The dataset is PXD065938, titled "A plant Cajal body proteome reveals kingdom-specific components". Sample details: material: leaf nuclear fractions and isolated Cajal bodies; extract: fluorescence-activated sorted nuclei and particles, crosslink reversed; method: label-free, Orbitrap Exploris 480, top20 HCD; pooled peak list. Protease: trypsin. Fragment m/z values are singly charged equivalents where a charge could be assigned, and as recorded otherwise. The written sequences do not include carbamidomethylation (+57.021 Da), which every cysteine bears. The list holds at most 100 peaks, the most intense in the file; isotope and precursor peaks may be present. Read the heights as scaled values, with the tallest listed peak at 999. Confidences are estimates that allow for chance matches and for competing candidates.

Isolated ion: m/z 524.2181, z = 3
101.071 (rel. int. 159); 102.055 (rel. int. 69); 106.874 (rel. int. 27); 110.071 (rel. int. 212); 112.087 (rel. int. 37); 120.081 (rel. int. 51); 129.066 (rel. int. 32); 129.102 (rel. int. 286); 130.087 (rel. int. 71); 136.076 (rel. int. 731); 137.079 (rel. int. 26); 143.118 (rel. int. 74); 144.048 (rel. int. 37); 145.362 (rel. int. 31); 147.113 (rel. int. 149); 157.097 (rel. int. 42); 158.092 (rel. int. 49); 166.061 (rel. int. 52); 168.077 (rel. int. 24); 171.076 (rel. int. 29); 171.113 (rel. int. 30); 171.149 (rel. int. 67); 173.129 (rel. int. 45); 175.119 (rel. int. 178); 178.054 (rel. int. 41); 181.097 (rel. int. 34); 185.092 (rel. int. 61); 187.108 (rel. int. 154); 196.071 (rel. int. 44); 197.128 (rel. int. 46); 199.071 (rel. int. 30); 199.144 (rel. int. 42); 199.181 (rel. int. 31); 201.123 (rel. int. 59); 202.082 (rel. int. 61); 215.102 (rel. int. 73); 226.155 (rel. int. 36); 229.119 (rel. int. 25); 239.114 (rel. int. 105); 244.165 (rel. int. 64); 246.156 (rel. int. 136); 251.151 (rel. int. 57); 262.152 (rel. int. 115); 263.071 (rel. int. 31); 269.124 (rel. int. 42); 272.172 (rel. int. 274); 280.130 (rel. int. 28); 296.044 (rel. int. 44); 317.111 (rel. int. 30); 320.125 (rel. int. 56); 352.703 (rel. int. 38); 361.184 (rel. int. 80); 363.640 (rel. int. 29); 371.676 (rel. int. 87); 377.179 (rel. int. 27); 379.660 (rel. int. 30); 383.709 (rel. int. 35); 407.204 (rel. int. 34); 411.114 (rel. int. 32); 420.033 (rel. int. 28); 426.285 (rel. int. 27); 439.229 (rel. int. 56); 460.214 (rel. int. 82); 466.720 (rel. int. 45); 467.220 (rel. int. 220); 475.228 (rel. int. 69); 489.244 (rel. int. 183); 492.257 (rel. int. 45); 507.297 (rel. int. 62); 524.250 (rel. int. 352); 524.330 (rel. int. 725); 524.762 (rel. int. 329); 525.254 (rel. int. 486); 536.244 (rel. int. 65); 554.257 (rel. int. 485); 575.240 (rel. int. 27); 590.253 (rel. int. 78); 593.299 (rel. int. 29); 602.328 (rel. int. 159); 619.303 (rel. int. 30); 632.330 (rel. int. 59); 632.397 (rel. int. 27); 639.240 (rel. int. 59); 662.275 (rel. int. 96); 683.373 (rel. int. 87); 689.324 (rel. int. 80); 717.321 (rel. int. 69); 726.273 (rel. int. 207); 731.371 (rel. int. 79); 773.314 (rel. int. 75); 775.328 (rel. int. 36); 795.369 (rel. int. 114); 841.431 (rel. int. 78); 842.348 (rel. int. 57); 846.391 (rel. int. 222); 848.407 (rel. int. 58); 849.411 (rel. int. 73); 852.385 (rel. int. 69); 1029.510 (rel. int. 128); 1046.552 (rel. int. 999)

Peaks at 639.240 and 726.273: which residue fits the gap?
The residue mass of serine (S) is 87.032, which matches the gap of 87.033.

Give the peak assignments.
y1+ = 175.119; y2+ = 262.152; y3+ = 377.179; y5+ = 639.240; y5++ = 320.125; y6+ = 726.273; y6++ = 363.640; b2+ = 239.114; b4+ = 439.229; b5+ = 554.257; b6+ = 717.321; y1-NH3+ = 158.092; y4-CH4SO+ = 460.214; y5-CH4SO+ = 575.240; y6-CH4SO+ = 662.275; b5-H2O+ = 536.244; a6+ = 689.324; immonium Q = 101.071; immonium H = 110.071; immonium R-NH3 = 112.087; immonium Y = 136.076; immonium Y isotope = 137.079

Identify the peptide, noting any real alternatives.
HTTVDYQSDM(ox)DSR [almost certain, 99%]

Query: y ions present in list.
y1, y2, y3, y5 and y6.

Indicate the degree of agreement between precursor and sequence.
From the calculated m/z, 524.2195, an error of -2.6 ppm follows.